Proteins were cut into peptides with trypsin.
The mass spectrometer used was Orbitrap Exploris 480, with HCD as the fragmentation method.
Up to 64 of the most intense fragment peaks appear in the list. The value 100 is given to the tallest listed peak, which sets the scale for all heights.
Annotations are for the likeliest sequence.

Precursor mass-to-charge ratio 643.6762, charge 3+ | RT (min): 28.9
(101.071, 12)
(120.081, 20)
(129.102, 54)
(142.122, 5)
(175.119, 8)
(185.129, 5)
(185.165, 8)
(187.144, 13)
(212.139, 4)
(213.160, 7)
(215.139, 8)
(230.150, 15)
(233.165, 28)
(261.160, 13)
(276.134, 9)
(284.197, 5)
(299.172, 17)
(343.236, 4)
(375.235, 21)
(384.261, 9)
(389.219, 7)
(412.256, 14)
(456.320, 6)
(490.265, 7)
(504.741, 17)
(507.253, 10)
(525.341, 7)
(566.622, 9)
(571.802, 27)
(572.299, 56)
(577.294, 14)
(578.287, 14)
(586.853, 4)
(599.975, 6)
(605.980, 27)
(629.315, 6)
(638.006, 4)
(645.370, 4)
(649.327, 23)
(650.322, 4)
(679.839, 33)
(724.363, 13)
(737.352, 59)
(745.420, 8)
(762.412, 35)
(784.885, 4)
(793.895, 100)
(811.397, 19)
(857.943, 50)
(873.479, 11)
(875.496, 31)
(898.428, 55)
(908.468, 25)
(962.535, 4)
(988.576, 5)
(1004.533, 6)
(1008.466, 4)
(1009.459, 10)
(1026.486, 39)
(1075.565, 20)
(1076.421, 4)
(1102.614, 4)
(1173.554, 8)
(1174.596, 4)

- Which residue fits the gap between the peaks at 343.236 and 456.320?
  Measured gap 113.084 versus residue mass 113.084: a match to leucine or isoleucine (L/I).

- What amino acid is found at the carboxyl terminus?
  Arginine, symbol R.

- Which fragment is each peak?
  120.08 imm. F
175.12 y1
187.14 a2
212.14 int(TK-H2O)
215.14 b2
230.15 int(TK)
343.24 b3
375.24 y3
456.32 b4
490.27 y4
571.80 y9^2+
572.30 y5-NH3
605.98 y15^3+
629.32 y10^2+
679.84 y11^2+
737.35 y12^2+
784.89 y13-H2O^2+
793.90 y13^2+
857.94 y14^2+
908.47 y15^2+

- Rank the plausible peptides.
  ITKLDTDYFSRVDLSR - very strong, 99%